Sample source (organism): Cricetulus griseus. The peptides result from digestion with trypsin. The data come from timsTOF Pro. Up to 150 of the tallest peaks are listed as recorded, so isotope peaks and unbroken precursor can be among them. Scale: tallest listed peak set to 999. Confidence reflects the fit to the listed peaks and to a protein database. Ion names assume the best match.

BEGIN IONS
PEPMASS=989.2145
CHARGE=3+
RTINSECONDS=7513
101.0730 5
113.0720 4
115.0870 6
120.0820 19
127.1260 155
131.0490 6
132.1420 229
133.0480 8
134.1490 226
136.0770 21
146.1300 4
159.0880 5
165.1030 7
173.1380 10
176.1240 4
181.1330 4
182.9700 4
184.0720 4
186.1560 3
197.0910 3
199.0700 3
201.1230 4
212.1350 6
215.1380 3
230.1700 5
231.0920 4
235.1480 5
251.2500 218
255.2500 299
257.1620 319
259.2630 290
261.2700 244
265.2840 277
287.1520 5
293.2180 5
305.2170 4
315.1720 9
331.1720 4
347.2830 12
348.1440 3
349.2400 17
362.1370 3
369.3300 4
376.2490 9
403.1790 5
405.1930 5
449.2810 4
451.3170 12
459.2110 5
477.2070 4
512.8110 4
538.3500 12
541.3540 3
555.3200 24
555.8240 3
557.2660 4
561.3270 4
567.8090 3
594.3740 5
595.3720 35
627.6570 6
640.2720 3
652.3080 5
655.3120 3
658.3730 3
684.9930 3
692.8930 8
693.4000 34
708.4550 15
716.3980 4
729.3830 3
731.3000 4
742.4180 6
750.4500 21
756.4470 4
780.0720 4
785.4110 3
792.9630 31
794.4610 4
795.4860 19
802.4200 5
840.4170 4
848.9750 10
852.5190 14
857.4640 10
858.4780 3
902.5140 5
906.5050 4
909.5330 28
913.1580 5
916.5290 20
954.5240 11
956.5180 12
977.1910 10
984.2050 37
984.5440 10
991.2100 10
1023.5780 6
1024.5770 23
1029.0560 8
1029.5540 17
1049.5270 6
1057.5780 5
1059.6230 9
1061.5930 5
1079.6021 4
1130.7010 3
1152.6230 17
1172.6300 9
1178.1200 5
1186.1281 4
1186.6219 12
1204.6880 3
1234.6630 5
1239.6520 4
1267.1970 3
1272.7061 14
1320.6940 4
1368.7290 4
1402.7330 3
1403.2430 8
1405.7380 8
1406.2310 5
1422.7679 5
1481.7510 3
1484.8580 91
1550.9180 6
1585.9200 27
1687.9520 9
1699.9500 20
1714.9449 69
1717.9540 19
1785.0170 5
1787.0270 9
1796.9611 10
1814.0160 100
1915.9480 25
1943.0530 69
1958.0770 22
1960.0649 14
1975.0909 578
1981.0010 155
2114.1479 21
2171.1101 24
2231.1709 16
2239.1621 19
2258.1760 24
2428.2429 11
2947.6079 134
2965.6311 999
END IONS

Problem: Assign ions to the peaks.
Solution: 127.1260 = reporter, 132.1420 = reporter, 134.1490 = reporter, 136.0770 = imm Y, 451.3170 = y_1, 538.3500 = y_2, 555.3200 = b_5^2, 555.8240 = b_5^2 iso1, 567.8090 = y_9-H2O^2, 595.3720 = y_3, 693.4000 = b_7^2, 708.4550 = y_4, 795.4860 = y_5, 848.9750 = b_10-H2O^2, 852.5190 = y_6, 909.5330 = y_7, 1023.5780 = y_8, 1029.0560 = b_13^2, 1029.5540 = b_13^2 iso1, 1057.5780 = b_14^2, 1152.6230 = y_9, 1186.1281 = b_17^2, 1234.6630 = y_10-NH3, 1272.7061 = b_6, 1481.7510 = y_12, 1484.8580 = b_8, 1585.9200 = b_9, 1714.9449 = b_10, 1796.9611 = b_11-NH3, 1814.0160 = b_11, 1943.0530 = b_12, 2114.1479 = b_14, 2171.1101 = b_15, 2258.1760 = b_16, 2428.2429 = b_18, 2965.6311 = parent

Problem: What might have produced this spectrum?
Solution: (+304.21)-EK(+304.21)GADYLVTEVENGGSLGSK(+304.21)
Probability correct: 99%